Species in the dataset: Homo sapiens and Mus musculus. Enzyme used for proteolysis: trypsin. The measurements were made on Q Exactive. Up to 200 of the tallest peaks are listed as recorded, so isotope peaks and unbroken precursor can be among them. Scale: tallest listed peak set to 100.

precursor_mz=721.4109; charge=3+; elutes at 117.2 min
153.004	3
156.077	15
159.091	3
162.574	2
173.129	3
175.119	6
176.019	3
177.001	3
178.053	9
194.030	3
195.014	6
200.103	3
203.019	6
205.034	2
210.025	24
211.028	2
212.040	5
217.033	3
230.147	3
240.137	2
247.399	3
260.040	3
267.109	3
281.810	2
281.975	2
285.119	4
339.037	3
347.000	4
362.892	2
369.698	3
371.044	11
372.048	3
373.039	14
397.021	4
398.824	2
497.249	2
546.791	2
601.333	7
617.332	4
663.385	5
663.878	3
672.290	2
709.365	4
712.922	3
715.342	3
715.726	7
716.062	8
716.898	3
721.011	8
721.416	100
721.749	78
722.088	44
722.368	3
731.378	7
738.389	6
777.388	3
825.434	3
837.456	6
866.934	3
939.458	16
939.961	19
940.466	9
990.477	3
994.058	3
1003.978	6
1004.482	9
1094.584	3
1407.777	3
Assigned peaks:
- 175.119: y1
- 369.698: y6^2
- 601.333: y5
- 663.385: b14^2
- 712.922: b15^2
- 715.726: precursor-NH3^3
- 716.062: precursor-NH3^3 13C
- 738.389: y6
- 837.456: y7
- 1094.584: y10
Best match: RRAGLGSGLSLSGLVHPELSR [90%]
Molecular formula: C92H160N32O28 | Explained intensity: 10% | Bonds covered: 5 of 20 | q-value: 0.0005 | Protein match: Very long-chain specific acyl-CoA dehydrogenase, mitochondrial (ACADVL, P49748) | Residues: 511-531 | Taxon: Homo sapiens | Residues whose order the peaks leave open: R1-L11, S12-L14, P17-S20